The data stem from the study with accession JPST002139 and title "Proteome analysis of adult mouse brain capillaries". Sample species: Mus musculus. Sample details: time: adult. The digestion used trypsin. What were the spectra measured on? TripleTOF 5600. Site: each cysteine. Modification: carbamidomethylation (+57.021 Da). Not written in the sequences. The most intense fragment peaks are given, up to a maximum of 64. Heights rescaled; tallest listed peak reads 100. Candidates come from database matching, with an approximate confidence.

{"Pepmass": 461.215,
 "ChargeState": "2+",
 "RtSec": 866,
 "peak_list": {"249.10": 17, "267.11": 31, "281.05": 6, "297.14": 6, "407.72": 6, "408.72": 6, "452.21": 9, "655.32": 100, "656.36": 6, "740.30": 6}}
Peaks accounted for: y5 (655.32), b2 (267.11), b2-H2O (249.10), precursor-H2O++ (452.21)
Best candidate: EHPYGRY, 0.60
Precursor neutral mass: 920.415 Da